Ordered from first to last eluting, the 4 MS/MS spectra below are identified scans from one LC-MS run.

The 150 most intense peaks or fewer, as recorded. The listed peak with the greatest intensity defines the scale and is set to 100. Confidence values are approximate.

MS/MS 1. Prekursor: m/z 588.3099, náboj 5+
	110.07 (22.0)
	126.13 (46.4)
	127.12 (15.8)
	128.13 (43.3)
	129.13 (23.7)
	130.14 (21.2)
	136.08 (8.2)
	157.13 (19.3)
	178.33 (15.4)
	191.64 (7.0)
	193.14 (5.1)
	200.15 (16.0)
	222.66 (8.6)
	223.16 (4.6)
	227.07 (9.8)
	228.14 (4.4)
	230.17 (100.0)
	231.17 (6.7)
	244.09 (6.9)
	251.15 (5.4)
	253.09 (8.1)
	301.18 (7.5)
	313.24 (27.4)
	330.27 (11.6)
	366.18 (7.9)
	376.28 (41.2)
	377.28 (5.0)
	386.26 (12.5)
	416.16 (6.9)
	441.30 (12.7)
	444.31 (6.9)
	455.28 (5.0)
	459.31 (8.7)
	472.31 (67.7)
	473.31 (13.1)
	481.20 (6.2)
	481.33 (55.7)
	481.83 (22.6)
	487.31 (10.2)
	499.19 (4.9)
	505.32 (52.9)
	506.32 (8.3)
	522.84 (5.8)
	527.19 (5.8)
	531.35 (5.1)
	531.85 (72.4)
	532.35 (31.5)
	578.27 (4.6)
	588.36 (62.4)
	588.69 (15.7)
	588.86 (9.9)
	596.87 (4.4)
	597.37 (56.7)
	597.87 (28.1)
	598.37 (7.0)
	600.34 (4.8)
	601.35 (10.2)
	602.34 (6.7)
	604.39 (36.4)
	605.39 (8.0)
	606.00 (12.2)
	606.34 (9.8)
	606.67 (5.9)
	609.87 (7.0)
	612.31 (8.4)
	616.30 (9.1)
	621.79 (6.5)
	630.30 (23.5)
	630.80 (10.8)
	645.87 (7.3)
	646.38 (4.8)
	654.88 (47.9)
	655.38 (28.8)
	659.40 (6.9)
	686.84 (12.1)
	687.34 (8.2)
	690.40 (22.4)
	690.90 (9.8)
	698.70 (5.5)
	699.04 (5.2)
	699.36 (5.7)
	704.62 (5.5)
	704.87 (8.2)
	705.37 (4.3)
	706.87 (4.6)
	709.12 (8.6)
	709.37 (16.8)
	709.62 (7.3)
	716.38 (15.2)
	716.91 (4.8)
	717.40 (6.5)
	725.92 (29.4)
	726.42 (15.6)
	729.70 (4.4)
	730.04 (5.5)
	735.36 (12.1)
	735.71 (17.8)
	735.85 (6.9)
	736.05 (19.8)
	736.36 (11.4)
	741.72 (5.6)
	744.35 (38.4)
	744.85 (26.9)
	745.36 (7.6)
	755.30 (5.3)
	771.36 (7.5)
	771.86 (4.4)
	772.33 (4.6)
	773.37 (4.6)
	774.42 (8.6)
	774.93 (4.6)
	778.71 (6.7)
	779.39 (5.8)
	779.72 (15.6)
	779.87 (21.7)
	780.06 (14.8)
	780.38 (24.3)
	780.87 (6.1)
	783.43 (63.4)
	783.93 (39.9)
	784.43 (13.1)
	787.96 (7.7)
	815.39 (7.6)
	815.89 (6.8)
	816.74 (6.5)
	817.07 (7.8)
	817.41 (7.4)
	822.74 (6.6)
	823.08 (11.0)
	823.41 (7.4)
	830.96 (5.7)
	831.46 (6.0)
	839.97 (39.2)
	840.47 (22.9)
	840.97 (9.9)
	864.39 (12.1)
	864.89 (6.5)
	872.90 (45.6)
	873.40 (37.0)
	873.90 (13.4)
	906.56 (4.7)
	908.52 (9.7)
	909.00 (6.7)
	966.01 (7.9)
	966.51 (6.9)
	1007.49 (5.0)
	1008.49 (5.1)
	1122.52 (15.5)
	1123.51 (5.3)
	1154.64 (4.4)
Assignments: y1 (376.28); y2 (505.32); y3 (604.39); y4^2 (481.33); y5^2 (531.85); y6^2 (597.37); y7^2 (654.88); y8^2 (690.40); y9^2 (725.92); y10^2 (783.43); y11^2 (839.97); y12^3 (606.00); y13^2 (966.01); y14^3 (698.70); y16^3 (779.72); y17^3 (822.74); b2 (472.31); b3 (601.35); b3^2 (301.18); b4 (716.38); b6 (1007.49); b7 (1122.52); b8^2 (630.30); b9^2 (686.84); b10^2 (744.35); b11^2 (779.87); b12^2 (815.39); b13^2 (872.90); b16^3 (778.71); y2-H2O (487.31); y5-H2O^2 (522.84); y7-H2O^2 (645.87); y9-H2O^2 (716.91); y11-H2O^2 (830.96); b2-NH3 (455.28); b2-NH3^2 (228.14); b8-NH3^2 (621.79); b11-NH3^2 (771.36); b13-NH3^2 (864.39); a2 (444.31); internal-HL-CO (223.16); internal-DQ (244.09); internal-HL (251.15); internal-DH (253.09); internal-DHL (366.18); internal-YDH (416.16); internal-TK[TMT6plex]-H2O (441.30); internal-TK[TMT6plex] (459.31); internal-DHLD (481.20); immonium H (110.07); immonium Y (136.08); tag ion (230.17); reporter ion (126.13); reporter ion (127.12); reporter ion (128.13); reporter ion (129.13); reporter ion (130.14); tag ion isotope (231.17); y1 isotope (377.28); b2 isotope (473.31); y4^2 isotope (481.83); y2 isotope (506.32); y5^2 isotope (532.35); y6^2 isotope (597.87); y6^2 2nd isotope (598.37); y3 isotope (605.39); y12^3 isotope (606.34); y12^3 2nd isotope (606.67); b8^2 isotope (630.80); y7-H2O^2 isotope (646.38); y7^2 isotope (655.38); b9^2 isotope (687.34); y8^2 isotope (690.90); y14^3 isotope (699.04); y9^2 isotope (726.42); b10^2 isotope (744.85); b10^2 2nd isotope (745.36); b11-NH3^2 isotope (771.86); y16^3 isotope (780.06); b11^2 isotope (780.38); y10^2 isotope (783.93); y10^2 2nd isotope (784.43); b12^2 isotope (815.89); y17^3 isotope (823.08); y17^3 2nd isotope (823.41); y11-H2O^2 isotope (831.46); y11^2 isotope (840.47); y11^2 2nd isotope (840.97); b13-NH3^2 isotope (864.89); b13^2 isotope (873.40); b13^2 2nd isotope (873.90); y13^2 isotope (966.51); b6 isotope (1008.49); b7 isotope (1123.51)
Top candidate: NK[TMT6plex]EDQYDHLDAADMTK[TMT6plex]VEK[TMT6plex]
Certainty: confident
Modifications: a TMT 6/10/11-plex tag on K2, a TMT 6/10/11-plex tag on K16 and a TMT 6/10/11-plex tag on K19
Calculated mass: 2936.5158 Da
Mass error: -0.9 ppm
Bonds covered: 17 of 18
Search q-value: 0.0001
Organism: Homo sapiens
Measured neutral mass: 2936.513 Da
Residues whose order the peaks leave open: N1-K2

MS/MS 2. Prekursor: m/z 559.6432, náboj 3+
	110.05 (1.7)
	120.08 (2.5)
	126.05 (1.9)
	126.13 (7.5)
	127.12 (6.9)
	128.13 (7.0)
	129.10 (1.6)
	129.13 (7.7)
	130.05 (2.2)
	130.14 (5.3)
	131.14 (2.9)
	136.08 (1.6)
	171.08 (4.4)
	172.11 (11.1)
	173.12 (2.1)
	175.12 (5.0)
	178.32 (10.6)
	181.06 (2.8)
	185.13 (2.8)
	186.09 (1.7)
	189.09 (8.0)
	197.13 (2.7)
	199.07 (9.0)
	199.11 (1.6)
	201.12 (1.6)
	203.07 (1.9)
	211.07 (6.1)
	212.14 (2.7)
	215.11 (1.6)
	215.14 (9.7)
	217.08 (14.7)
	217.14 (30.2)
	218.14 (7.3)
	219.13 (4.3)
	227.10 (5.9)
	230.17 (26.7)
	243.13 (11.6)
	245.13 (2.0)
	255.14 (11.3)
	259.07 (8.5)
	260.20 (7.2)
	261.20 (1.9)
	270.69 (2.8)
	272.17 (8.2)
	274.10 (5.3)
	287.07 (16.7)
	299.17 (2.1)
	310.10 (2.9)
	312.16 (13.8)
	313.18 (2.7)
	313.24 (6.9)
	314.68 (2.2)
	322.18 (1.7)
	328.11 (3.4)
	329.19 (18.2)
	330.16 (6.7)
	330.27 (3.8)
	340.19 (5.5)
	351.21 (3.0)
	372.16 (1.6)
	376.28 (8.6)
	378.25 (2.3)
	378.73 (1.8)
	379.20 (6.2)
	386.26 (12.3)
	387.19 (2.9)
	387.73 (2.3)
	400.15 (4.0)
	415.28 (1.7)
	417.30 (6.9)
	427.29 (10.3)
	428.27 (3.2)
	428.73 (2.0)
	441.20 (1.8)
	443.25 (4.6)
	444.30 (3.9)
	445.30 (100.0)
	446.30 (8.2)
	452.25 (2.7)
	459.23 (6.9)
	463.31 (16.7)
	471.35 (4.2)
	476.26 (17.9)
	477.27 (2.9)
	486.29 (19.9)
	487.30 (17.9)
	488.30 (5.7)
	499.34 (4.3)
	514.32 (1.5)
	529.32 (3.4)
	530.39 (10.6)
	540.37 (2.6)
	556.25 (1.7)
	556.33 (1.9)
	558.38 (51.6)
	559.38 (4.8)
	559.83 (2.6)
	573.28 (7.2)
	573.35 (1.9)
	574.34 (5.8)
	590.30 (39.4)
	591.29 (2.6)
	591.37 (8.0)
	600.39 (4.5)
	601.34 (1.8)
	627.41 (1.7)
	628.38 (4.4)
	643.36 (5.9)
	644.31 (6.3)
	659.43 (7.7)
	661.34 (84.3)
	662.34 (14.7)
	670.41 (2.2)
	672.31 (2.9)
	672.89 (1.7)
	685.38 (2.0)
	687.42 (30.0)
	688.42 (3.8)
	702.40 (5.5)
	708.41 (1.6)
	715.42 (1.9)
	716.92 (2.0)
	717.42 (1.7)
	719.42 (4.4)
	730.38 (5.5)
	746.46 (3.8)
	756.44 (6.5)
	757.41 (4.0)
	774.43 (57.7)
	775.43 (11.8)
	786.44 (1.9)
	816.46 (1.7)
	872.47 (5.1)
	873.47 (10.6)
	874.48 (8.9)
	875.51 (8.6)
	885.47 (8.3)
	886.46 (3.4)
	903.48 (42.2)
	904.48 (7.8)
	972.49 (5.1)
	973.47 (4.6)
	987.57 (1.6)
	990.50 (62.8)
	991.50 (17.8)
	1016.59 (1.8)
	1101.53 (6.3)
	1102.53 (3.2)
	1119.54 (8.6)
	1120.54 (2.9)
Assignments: y1 (175.12); y2 (272.17); y3 (329.19); y4 (476.26); y5 (590.30); y6 (661.34); y7 (774.43); y9 (990.50); y10 (1119.54); b2 (445.30); b4 (687.42); b6^2 (452.25); b7 (1016.59); y2-NH3 (255.14); y3-NH3 (312.16); y4-NH3 (459.23); y5-NH3 (573.28); y6-NH3 (644.31); y7-NH3 (757.41); y9-H2O (972.49); y9-NH3 (973.47); y10-H2O (1101.53); y12-H2O^2 (786.44); b2-H2O (427.29); b2-NH3 (428.27); b3-H2O (540.37); b3-H2O^2 (270.69); b5-H2O (756.44); b5-H2O^2 (378.73); b6-NH3 (886.46); b6-H2O^2 (443.25); a2 (417.30); a3 (530.39); a4 (659.43); internal-LA (185.13); internal-AN (186.09); internal-ES-CO (189.09); internal-ES-H2O (199.07); internal-LE-CO (215.14); internal-ES (217.08); internal-LE (243.13); internal-LAN (299.17); internal-LES (330.16); internal-K[TMT6plex]L (471.35); internal-K[TMT6plex]LE (600.39); immonium F (120.08); tag ion (230.17); reporter ion (126.13); reporter ion (127.12); reporter ion (128.13); reporter ion (129.13); reporter ion (130.14); reporter ion (131.14); b2 isotope (446.30); y4 isotope (477.27); y6 isotope (662.34); b4 isotope (688.42); y7 isotope (775.43); y9 isotope (991.50); y10-H2O isotope (1102.53); y10 isotope (1120.54)
Top candidate: SK[TMT6plex]LESELANFGPR
Certainty: confident
Modifications: a TMT 6/10/11-plex tag on K2
Calculated mass: 1675.9096 Da
Mass error: -1.1 ppm
Bonds covered: 10 of 12
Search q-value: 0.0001
Organism: Homo sapiens
Measured neutral mass: 1675.908 Da
Residues whose order the peaks leave open: S1-K2, S5-E6

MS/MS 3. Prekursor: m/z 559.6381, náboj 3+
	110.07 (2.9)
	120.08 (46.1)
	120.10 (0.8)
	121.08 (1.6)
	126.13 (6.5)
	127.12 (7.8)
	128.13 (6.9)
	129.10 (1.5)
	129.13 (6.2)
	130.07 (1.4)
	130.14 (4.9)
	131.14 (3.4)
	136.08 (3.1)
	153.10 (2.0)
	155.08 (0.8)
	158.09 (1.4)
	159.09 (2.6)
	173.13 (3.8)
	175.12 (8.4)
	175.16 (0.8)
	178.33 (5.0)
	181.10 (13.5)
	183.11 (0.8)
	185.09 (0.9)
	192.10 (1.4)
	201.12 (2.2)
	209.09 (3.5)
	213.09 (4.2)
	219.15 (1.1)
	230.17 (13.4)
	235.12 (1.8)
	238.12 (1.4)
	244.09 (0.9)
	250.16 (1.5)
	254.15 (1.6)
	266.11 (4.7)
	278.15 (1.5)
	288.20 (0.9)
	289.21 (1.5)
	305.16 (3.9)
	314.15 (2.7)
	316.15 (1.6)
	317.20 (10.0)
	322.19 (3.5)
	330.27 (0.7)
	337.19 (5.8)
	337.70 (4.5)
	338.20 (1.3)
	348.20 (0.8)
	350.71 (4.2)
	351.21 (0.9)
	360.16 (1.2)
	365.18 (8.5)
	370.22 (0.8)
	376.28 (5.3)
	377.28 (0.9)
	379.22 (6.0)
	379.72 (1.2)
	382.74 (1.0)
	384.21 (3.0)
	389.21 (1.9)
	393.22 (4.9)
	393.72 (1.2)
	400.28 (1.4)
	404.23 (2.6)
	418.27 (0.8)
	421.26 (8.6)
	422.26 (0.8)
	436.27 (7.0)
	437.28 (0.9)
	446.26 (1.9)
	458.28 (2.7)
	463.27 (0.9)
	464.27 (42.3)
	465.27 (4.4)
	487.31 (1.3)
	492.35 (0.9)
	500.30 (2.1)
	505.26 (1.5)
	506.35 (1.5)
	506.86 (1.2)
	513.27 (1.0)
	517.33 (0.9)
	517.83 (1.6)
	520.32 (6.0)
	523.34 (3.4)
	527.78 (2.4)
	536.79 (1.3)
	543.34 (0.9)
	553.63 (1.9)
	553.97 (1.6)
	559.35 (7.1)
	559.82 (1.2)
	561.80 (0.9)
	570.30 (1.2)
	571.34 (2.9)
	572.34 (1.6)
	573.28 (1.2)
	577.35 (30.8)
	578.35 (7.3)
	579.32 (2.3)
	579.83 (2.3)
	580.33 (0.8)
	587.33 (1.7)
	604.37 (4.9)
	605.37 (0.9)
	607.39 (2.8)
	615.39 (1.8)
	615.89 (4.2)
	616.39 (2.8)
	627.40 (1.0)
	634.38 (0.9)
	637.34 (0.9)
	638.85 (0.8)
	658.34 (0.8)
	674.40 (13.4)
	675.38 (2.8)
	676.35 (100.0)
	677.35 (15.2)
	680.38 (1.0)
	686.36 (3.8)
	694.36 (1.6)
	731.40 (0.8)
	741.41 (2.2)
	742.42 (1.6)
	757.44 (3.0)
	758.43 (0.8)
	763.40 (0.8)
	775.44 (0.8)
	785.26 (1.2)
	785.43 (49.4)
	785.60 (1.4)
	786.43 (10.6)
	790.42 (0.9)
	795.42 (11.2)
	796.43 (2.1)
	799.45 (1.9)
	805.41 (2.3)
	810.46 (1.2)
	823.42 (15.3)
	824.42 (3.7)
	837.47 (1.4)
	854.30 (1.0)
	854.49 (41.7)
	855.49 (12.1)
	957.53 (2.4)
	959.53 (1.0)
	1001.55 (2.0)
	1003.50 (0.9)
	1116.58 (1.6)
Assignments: y1 (175.12); y2 (322.19); y3 (421.26); y4 (520.32); y5 (577.35); y6 (674.40); y6^2 (337.70); y7 (757.44); y7^2 (379.22); y8 (854.49); y9 (1001.55); y10 (1116.58); b1 (317.20); b2 (464.27); b4 (676.35); b5 (823.42); b7 (1003.50); y1-NH3 (158.09); y2-NH3 (305.16); y3-NH3 (404.23); y7-H2O^2 (370.22); y8-NH3 (837.47); b2-H2O (446.26); b4-H2O (658.34); b5-H2O (805.41); a1 (289.21); a2 (436.27); a5 (795.42); parent-H2O^3 (553.63); internal-PT[Dehydrated]-CO (153.10); internal-PG (155.08); internal-PT[Dehydrated] (181.10); internal-PD-CO (185.09); internal-PD (213.09); internal-T[Dehydrated]PG (238.12); internal-PGV (254.15); internal-PT[Dehydrated]P (278.15); internal-T[Dehydrated]PGV (337.19); internal-FPD (360.16); immonium F (120.08); tag ion (230.17); reporter ion (126.13); reporter ion (127.12); reporter ion (128.13); reporter ion (129.13); reporter ion (130.14); reporter ion (131.14); immonium F isotope (121.08); y7^2 isotope (379.72); y3 isotope (422.26); a2 isotope (437.28); b2 isotope (465.27); parent-H2O^3 isotope (553.97); y5 isotope (578.35); b4 isotope (677.35); a5 isotope (796.43); b5 isotope (824.42); y8 isotope (855.49)
Top candidate: [TMT6plex]-SFPDFPT[Dehydrated]PGVVFR
Certainty: probable
Modifications: a TMT 6/10/11-plex tag on the N-terminus and dehydration on T7
Calculated mass: 1675.8925 Da
Mass error: -0.0 ppm
Bonds covered: 12 of 12
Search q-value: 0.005
Organism: Homo sapiens
Measured neutral mass: 1675.892 Da
Residues whose order the peaks leave open: none

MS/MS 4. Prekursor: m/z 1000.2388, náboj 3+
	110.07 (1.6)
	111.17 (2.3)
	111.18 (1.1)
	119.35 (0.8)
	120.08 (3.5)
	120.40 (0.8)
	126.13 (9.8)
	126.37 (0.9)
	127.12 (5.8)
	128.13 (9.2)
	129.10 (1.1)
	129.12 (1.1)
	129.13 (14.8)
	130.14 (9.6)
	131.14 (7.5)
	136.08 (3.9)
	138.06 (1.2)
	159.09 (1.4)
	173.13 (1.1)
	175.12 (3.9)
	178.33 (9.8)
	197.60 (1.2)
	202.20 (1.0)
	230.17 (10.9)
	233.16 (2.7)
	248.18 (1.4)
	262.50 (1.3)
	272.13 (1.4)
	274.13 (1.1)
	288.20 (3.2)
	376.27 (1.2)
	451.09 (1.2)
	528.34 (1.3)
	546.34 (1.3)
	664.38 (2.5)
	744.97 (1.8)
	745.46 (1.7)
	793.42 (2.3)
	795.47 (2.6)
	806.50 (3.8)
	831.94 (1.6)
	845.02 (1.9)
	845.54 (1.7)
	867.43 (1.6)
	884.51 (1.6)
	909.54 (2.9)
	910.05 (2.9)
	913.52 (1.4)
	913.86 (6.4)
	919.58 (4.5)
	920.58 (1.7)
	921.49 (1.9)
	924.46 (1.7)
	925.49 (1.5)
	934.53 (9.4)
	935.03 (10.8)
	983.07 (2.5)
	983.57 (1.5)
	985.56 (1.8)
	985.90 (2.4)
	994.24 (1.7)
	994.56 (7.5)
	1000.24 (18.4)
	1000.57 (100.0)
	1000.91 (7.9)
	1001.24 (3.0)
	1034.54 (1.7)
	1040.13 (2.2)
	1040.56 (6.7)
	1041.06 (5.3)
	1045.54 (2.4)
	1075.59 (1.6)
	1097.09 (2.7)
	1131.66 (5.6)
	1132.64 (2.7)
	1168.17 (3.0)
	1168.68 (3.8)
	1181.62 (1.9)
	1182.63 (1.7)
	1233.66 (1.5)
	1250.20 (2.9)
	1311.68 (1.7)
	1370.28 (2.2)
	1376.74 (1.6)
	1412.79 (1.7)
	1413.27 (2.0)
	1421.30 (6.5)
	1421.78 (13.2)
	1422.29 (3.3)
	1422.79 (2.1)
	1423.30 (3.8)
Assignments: y1 (175.12); y5 (664.38); y6 (793.42); y7 (921.49); y9 (1181.62); y13^2 (934.53); y15^2 (1040.56); y18^3 (884.51); y19^3 (913.52); b5 (806.50); b6 (919.58); b8 (1131.66); b9^2 (744.97); b11^2 (845.02); b12^2 (909.54); b13^2 (983.07); b16^2 (1168.17); b20^2 (1412.79); y2-NH3 (272.13); a2 (233.16); parent-H2O^3 (994.24); parent-NH3^3 (994.56); parent^3 (1000.24); internal-STK[TMT6plex]-H2O (528.34); internal-STK[TMT6plex] (546.34); immonium F (120.08); immonium Y (136.08); tag ion (230.17); reporter ion (126.13); reporter ion (127.12); reporter ion (128.13); reporter ion (129.13); reporter ion (130.14); reporter ion (131.14); b9^2 isotope (745.46); b12^2 isotope (910.05); b6 isotope (920.58); y13^2 isotope (935.03); b13^2 isotope (983.57); y15^2 isotope (1041.06); b16^2 isotope (1168.68)
Top candidate: FISTK[TMT6plex]LPDK[TMT6plex]TVEFLQEYIVNR
Certainty: confident
Modifications: a TMT 6/10/11-plex tag on K5 and a TMT 6/10/11-plex tag on K9
Calculated mass: 2997.6945 Da
Mass error: +0.0 ppm
Bonds covered: 13 of 20
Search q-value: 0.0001
Organism: Homo sapiens
Measured neutral mass: 2997.695 Da
Residues whose order the peaks leave open: F1-I2, T4-K5, P7-D8, T10-V11, Y17-N20

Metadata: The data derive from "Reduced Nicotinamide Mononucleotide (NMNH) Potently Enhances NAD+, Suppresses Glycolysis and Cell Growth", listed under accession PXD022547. The origin of the sample is Homo sapiens. Recorded for this sample: material: cultured cells. The digest was prepared with trypsin. Note that the data were acquired on Orbitrap Fusion Lumos with HCD fragmentation.